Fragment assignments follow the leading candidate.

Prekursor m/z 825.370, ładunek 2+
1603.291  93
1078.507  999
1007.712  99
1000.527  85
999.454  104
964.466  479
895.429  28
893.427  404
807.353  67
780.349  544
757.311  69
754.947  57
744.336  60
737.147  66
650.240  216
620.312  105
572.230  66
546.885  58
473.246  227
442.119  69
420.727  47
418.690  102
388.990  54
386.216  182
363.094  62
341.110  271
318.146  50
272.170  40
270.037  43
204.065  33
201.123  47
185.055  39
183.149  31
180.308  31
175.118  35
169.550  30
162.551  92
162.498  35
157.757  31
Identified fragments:
| m/z | ion |
|---|---|
| 175.12 | y(1) |
| 386.22 | y(3) |
| 442.12 | b(5)-NH3 |
| 473.25 | y(4) |
| 572.23 | b(6) |
| 620.31 | y(5) |
| 757.31 | b(8) |
| 780.35 | y(6) |
| 893.43 | y(7) |
| 964.47 | y(8) |
| 1078.51 | y(9) |
Assignment: DGGDNINALC[+57.0215]FSPNR, 0.99
Mods: carbamidomethylation on C10 | Matched intensity: 62% | Bonds covered: 8 of 14 | Measured neutral mass: 1648.725 Da | Stretches of unproven order: D1-I6, P13-N14

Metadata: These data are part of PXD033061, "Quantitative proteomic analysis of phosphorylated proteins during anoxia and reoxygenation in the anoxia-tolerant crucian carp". Taxonomy: Carassius carassius. Sample conditions: material: brain; extract: phosphopeptides (TiO2 enrichment). Peptides were produced with trypsin as the protease. The instrument used was Q Exactive.